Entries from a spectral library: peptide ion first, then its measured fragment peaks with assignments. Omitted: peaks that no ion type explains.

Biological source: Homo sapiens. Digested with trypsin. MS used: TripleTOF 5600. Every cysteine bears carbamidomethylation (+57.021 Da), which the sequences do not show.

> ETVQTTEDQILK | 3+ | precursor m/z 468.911
84.045|0.222 imm(E-H2O)
84.082|0.188 imm(K-NH3)
86.098|0.238 imm(L/I)
147.113|0.388 y1
213.088|0.172 b2-H2O
260.198|0.485 y2
312.154|0.216 b3-H2O
484.313|0.272 y4-NH3
501.336|0.294 y4
616.367|0.815 y5
745.412|1.000 y6
846.469|0.182 y7
Match probability: 99%

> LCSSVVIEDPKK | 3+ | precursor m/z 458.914
86.094|0.403 imm(L/I)
147.112|0.209 y1
246.127|0.229 a2
274.119|0.500 b2
372.266|1.000 y3
373.204|0.286 internal SSVV
487.296|0.292 y4
529.251|0.458 b5-H2O
598.327|0.232 y5-H2O
616.326|0.653 y5
646.332|0.343 b6
729.402|0.674 y6
828.479|0.365 y7
Match probability: 99%

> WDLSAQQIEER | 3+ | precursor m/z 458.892
175.118|0.282 y1
302.117|0.450 b2
304.164|0.597 y2
415.202|0.280 b3
433.201|0.821 y3
546.290|0.990 y4
555.250|0.244 b5-H2O
573.266|0.301 b5
657.316|0.462 y5-NH3
674.349|1.000 y5
Match probability: 99%